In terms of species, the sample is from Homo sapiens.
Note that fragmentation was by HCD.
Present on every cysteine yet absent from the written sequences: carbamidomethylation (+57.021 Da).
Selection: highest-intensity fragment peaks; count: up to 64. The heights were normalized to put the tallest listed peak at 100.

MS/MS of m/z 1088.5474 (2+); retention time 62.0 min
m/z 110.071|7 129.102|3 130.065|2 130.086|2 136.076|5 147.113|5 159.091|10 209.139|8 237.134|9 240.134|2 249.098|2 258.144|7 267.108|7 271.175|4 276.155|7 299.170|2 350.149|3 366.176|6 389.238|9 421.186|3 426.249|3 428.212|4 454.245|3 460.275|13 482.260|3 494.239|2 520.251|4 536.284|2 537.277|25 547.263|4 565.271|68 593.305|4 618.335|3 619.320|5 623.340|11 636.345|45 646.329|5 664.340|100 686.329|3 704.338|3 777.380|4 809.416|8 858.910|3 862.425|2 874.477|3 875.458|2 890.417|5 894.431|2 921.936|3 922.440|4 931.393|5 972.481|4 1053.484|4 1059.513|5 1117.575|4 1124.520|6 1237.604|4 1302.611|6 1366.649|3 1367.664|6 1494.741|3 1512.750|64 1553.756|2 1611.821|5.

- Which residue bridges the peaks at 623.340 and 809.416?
  Spacing 186.076 -> tryptophan (W), residue mass 186.079.

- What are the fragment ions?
  147.113 -> y1 +K, 276.155 -> y2 +E, 389.238 -> y3 +L, 460.275 -> y4 +A, 623.340 -> y5 +Y, 809.416 -> y6 +W, 972.481 -> y7 +Y, 1059.513 -> y8 +S, 1302.611 -> y10 +GW, 1512.750 -> y12 +PL, 1611.821 -> y13 +V, 299.170 -> b4, 428.212 -> b5 +E, 565.271 -> b6 +H, 664.340 -> b7 +V, 874.477 -> b9 +PL, 1117.575 -> b11 +GW, 1367.664 -> b13 +SY, 1553.756 -> b14 +W, 777.380 -> b14^2+, 858.910 -> b15^2+ +Y, 894.431 -> b16^2+ +A, 129.102 -> y1-H2O, 130.086 -> y1-NH3, 258.144 -> y2-H2O, 1494.741 -> y12-H2O, 547.263 -> b6-H2O, 646.329 -> b7-H2O, 271.175 -> a4, 537.277 -> a6, 636.345 -> a7, 209.139 -> HV-CO internal, 237.134 -> HV internal, 249.098 -> EH-H2O internal, 267.108 -> EH internal, 350.149 -> YW internal, 366.176 -> EHV internal, 421.186 -> WYA internal, 454.245 -> PLGW internal, 704.338 -> PLGWSY internal, 110.071 -> H immonium, 136.076 -> Y immonium, 159.091 -> W immonium

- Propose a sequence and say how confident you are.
  AGGLEHVPLGWSYWYALEK (99%)

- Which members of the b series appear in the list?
  b4, b5, b6, b7, b9, b11, b13, b14, b15 and b16.